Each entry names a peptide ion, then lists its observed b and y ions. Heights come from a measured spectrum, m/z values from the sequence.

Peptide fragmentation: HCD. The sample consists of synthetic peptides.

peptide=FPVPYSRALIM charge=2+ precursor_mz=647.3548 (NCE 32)
150.058 3 y1+
245.128 33 b2+
263.142 2 y2+
344.197 9 b3+
441.250 1 b4+
459.745 1 b8++
475.760 13 y8++
516.287 2 b9++
525.294 1 y9++
572.829 1 b10++
573.821 1 y10++
603.365 1 y5+
604.313 1 b5+
690.397 3 y6+
853.460 5 y7+
918.483 1 b8+
950.513 100 y8+
1031.567 3 b9+
1049.581 15 y9+
1144.651 1 b10+
1146.634 3 y10+

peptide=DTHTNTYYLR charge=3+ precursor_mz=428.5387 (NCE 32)
175.119 44 y1+
217.082 1 b2+
226.137 1 y3++
288.203 34 y2+
335.643 1 b6++
354.141 11 b3+
451.266 100 y3+
455.188 11 b4+
555.249 1 b9++
569.231 11 b5+
614.330 20 y4+
670.279 11 b6+
715.377 2 y5+

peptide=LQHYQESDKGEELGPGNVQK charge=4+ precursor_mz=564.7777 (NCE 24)
147.113 3 y1+
242.150 1 b2+
275.171 1 y2+
321.682 21 y6++
350.193 11 y7++
374.240 1 y3+
379.209 1 b3+
400.190 1 b6++
406.735 1 y8++
482.216 3 b12+++
488.283 1 y4+
501.220 1 b8++
519.911 1 b13+++
529.593 1 y15+++
538.918 5 b14+++
545.304 4 y5+
564.288 77 y11++
565.267 100 b9++
642.357 13 y6+
658.299 2 b11++
661.313 1 b18+++
670.331 1 b5+
672.320 2 y18+++
699.378 9 y7+
722.821 19 b12++
729.365 1 y14++
779.363 6 b13++
793.886 2 y15++
799.373 4 b6+
807.873 8 b14++

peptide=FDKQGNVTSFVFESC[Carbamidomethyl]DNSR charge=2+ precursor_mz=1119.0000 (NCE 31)
376.194 67 y3+
391.198 11 b3+
519.256 58 b4+
576.278 16 b5+
738.284 59 y6+
789.389 19 b7+
867.326 40 y7+
890.437 13 b8+
987.952 47 y17++
1014.395 100 y8+
1113.463 20 y9+
1260.531 19 y10+
1347.563 58 y11+
1448.611 79 y12+

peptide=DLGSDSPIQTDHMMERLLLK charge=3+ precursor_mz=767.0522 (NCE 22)
147.113 2 y1+
229.118 34 b2+
286.140 10 b3+
373.172 10 b4+
488.199 5 b5+
575.231 4 b6+
585.828 3 y9++
693.865 2 y11++
757.895 5 y12++
814.437 2 y13++
862.963 21 y14++
906.479 21 y15++
963.992 23 y16++
1007.508 16 y17++
1036.019 100 y18++
1077.022 2 b19++

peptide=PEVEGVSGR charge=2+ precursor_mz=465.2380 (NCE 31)
175.119 9 y1+
227.103 88 b2+
232.140 3 y2+
319.172 11 y3+
326.171 22 b3+
418.241 4 y4+
455.214 7 b4+
475.262 49 y5+
512.235 1 b5+
604.305 59 y6+
611.304 1 b6+
703.373 100 y7+
832.416 50 y8+

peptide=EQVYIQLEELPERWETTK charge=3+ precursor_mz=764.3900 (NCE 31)
147.113 30 y1+
248.160 12 y2+
258.108 69 b2+
349.208 14 y3+
357.177 17 b3+
523.767 10 y8++
580.309 8 y9++
644.830 9 y10++
664.330 7 y5+
709.352 32 y11++
765.894 48 y12++
829.923 100 y13++
886.465 100 y14++
967.997 98 y15++
1003.509 8 b8+
1017.531 56 y16++
1046.526 49 y8+
1159.611 10 y9+
1288.653 12 y10+
1417.696 12 y11+
1530.780 8 y12+

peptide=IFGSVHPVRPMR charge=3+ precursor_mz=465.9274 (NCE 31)
175.119 4 y1+
261.160 4 b2+
280.160 1 y4++
306.159 1 y2+
318.181 1 b3+
329.694 1 y5++
369.700 1 b7++
378.221 5 y6++
403.212 3 y3+
405.213 1 b4+
446.750 8 y7++
496.285 3 y8++
497.285 1 b9++
504.282 1 b5+
539.801 6 y9++
559.313 4 y4+
568.311 100 y10++
641.846 68 y11++
658.382 1 y5+
755.435 5 y6+
892.493 1 y7+

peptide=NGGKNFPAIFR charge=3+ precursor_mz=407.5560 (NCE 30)
172.072 2 b2+
175.119 44 y1+
229.093 2 b3+
302.184 35 y5++
322.187 37 y2+
357.188 3 b4+
435.271 68 y3+
471.231 12 b5+
506.309 100 y4+
603.361 98 y5+
618.299 19 b6+
750.430 12 y6+
864.473 11 y7+

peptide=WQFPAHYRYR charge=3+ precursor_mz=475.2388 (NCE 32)
175.119 18 y1+
315.145 5 b2+
338.182 3 y2+
433.225 4 y6++
481.751 78 y7++
555.286 100 y8++
619.315 43 y9++
630.303 3 b5+
657.347 9 y4+

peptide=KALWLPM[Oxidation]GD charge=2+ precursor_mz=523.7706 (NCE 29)
134.045 10 y1+
191.066 27 y2+
200.139 3 b2+
306.697 1 b5++
313.223 13 b3+
338.102 10 y3+
355.223 10 b6++
428.741 5 b7++
435.154 100 y4+
457.252 1 b8++
499.303 26 b4+
548.238 27 y5+
612.387 75 b5+
709.440 3 b6+
734.318 2 y6+
856.475 15 b7+
913.496 2 b8+

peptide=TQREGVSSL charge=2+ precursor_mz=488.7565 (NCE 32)
132.102 71 y1+
219.134 90 y2+
230.114 12 b2+
306.166 12 y3+
336.177 5 b6++
379.693 5 b7++
386.215 14 b3+
423.209 2 b8++
515.257 7 b4+
572.279 33 b5+
671.347 100 b6+
747.400 35 y7+
758.379 71 b7+
845.411 45 b8+
875.458 7 y8+

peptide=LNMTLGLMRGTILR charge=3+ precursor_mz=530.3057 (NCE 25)
175.119 2 y1+
228.134 28 b2+
288.203 1 y2+
358.232 1 y6++
359.175 3 b3+
401.287 1 y3+
423.753 2 y7++
460.222 2 b4+
480.295 2 y8++
508.805 32 y9++
559.356 1 y5+
565.347 47 y10++
615.871 55 y11++
681.391 100 y12++
738.413 52 y13++
743.412 1 b7+

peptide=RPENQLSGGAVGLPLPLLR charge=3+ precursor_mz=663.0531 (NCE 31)
175.119 3 y1+
249.127 2 b4++
249.674 3 y4++
254.161 1 b2+
288.203 1 y2+
313.156 2 b5++
354.742 15 y6++
369.698 2 b6++
411.284 2 y7++
413.214 2 b7++
441.725 2 b8++
470.236 18 b9++
497.247 4 b4+
498.340 19 y4+
505.754 20 b10++
555.289 7 b11++
583.799 11 b12++
611.424 3 y5+
625.305 5 b5+
640.341 4 b13++
708.477 100 y6+
738.389 7 b6+
821.561 6 y7+
825.421 5 b7+
878.582 37 y8+
882.443 3 b8+
939.464 11 b9+
977.651 5 y9+
1010.501 28 b10+
1109.570 3 b11+
1166.591 21 b12+
1249.763 1 y13+
1279.675 6 b13+